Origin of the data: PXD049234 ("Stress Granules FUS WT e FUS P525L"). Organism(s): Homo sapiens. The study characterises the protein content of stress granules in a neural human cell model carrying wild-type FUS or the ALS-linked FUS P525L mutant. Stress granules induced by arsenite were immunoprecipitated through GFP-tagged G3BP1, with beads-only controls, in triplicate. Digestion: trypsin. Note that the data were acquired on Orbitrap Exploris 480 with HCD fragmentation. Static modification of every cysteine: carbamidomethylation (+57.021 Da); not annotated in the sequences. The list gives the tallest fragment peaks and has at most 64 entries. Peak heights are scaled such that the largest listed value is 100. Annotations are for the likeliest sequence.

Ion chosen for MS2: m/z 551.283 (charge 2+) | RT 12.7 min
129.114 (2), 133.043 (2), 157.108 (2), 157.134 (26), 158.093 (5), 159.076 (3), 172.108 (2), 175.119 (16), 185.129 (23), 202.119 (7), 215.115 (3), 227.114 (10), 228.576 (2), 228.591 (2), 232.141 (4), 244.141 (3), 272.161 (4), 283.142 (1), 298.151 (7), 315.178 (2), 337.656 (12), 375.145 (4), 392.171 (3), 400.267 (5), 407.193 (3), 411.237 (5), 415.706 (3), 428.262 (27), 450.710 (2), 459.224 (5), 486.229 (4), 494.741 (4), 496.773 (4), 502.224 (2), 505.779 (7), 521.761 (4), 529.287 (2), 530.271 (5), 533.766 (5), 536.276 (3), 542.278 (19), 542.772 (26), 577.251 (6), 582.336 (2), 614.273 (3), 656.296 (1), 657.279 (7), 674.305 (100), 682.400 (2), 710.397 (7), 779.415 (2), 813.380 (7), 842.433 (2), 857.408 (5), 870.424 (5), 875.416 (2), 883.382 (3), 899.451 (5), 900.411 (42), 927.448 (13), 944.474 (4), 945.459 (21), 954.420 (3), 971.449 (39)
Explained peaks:
- 175.119: y1
- 232.141: y2
- 392.171: y3
- 577.251: y5
- 674.305: y6
- 337.656: y6^2
- 415.706: y7^2
- 459.224: y8^2
- 494.741: y9^2
- 185.129: b2
- 272.161: b3
- 428.262: b4
- 582.336: b6
- 710.397: b7
- 870.424: b8
- 927.448: b9
- 157.108: y1-18
- 158.093: y1-17
- 215.115: y2-17
- 375.145: y3-17
- 657.279: y6-17
- 813.380: y7-17
- 407.193: y7-17^2
- 900.411: y8-17
- 450.710: y8-17^2
- 971.449: y9-17
- 486.229: y9-17^2
- 411.237: b4-17
- 157.134: a2
- 400.267: a4
- 682.400: a7
- 842.433: a8
- 899.451: a9
- 542.278: parent-18^2
- 542.772: parent-17^2
- 159.076: int. AS
- 244.141: int. SR
- 283.142: int. PGQ
- 315.178: int. ASR
- 129.114: immonium R
- 133.043: immonium C(cam)
Proposed peptides:
1) IASRPGQCGR (0.99)
Molecular formula: C43H76N18O14S | Intensity explained: 81% | Cleavages seen: 9 of 9 | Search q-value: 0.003 | Protein's organism: Homo sapiens | Peptide ends: one end was not made by the enzyme